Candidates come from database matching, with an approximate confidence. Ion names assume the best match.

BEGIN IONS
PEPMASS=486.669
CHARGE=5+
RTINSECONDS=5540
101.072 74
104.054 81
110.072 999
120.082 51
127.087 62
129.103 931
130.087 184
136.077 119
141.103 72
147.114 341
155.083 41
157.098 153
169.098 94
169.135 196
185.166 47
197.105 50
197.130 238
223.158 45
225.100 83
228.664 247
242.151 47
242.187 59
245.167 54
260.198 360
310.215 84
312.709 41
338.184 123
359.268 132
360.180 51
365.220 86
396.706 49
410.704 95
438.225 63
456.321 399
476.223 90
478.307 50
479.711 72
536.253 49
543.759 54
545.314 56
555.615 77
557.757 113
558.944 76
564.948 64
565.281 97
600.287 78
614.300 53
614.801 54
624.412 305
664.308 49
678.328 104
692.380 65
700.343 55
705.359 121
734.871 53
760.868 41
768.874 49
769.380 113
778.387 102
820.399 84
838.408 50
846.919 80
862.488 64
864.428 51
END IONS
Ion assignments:
- y1 +K, 147.114
- y2 +L, 260.198
- y3 +V, 359.268
- y4 +P, 456.321
- y4++, 228.664
- y6 +PA, 624.412
- y6++, 312.709
- b2 +GV, 157.098
- b8, 820.399
- b8++, 410.704
- b9++ +M, 476.223
- b10++ +Y, 557.757
- b11++ +L, 614.300
- b12++ +Q, 678.328
- b13++ +L, 734.871
- b14++ +S, 778.387
- b15++ +H, 846.919
- b15+++, 564.948
- y1-NH3, 130.087
- y2-H2O, 242.187
- b14-H2O++, 769.380
- b15-NH3++, 838.408
- a2, 129.103
- internal GP-CO, 127.087
- internal PA-CO, 141.103
- internal GP, 155.083
- internal PA, 169.098
- internal PV-CO, 169.135
- internal SH-CO, 197.105
- internal PV, 197.130
- internal SH, 225.100
- internal LQ, 242.151
- internal PVL, 310.215
- internal LSH, 338.184
- internal PAPV, 365.220
- internal PAPVL, 478.307
- imm. Q, 101.072
- imm. M, 104.054
- imm. H, 110.072
- imm. Y, 136.077
- b15+++ M+1, 565.281
- b11++ M+1, 614.801
Peptide call: GVGPEKDHMYLQLSHIPAPVLK
Confidence: 0.99
Also possible: none
Mods: none; Calculated mass: 2428.2937 Da; Backbone bonds with an ion: 14 of 21; Organism: Candida albicans; Measured neutral mass: 2428.309 Da

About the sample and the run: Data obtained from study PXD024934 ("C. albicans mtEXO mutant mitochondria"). This one is from Candida albicans. Experimental condition: material: isolated mitochondria; extract: FASP trypsin digest. The sample was digested using trypsin. The fragmentation method was HCD, and the measurements were made on LTQ Orbitrap Elite.